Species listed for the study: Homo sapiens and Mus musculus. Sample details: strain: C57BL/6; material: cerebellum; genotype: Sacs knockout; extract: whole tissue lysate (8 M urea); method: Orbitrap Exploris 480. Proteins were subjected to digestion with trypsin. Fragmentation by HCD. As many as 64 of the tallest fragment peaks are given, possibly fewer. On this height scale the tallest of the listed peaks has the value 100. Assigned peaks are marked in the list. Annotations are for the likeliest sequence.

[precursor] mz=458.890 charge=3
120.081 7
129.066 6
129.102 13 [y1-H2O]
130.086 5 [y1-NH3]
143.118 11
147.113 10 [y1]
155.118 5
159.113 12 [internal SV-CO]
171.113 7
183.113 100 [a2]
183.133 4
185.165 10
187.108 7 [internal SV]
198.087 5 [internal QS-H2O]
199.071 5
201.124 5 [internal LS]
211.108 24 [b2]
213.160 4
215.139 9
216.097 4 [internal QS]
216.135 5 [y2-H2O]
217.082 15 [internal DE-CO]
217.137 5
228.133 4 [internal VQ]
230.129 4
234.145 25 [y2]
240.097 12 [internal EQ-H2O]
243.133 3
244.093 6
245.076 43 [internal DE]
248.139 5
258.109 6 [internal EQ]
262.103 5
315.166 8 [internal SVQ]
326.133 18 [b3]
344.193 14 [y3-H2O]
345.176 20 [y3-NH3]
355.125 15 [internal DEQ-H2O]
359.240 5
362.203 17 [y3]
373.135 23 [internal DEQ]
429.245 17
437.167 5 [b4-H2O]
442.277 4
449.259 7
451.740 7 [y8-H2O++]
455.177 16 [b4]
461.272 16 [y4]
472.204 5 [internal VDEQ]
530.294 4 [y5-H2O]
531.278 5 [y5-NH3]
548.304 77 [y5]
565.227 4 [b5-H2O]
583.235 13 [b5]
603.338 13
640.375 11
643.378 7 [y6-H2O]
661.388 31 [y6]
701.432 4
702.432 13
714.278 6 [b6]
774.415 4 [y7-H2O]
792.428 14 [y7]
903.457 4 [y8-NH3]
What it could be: {"(-18.01)-EVDEQMLSVQSK": "75%"}
Observed mass: 1373.648 Da